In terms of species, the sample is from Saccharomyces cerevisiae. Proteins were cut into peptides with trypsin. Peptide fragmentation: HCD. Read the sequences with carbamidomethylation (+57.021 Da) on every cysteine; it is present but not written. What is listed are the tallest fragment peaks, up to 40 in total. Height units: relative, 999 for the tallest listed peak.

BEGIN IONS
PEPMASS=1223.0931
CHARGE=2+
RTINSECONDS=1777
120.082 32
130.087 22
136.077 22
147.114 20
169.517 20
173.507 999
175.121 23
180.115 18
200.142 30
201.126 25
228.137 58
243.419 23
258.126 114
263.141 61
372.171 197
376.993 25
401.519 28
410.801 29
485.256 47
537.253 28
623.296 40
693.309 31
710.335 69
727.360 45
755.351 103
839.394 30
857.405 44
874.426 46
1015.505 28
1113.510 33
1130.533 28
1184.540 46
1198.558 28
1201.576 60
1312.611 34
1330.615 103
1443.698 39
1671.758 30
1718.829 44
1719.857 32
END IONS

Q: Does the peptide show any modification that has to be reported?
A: No, none.

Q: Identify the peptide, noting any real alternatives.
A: AWNLNQFQIEADFIGHNSNIN (confidence 99%)

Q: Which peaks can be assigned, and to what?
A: 372.17 (b3); 258.13 (b2); 1330.62 (y12); 755.35 (y7); 710.34 (b6-NH3); 1201.58 (y11); 228.14 (y2-H2O); 485.26 (b4); 1184.54 (y11-NH3); 874.43 (b7); 727.36 (b6); 1718.83 (y15); 857.41 (b7-NH3); 1443.70 (y13); 1312.61 (y12-H2O); 1113.51 (y10-NH3); 120.08 (imm. F); 1130.53 (y10); 1015.51 (y9)

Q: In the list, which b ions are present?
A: b2, b3, b4, b6 and b7.

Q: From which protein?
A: Small ribosomal subunit protein RACK1 (ASC1, P38011), residues 180 to 200.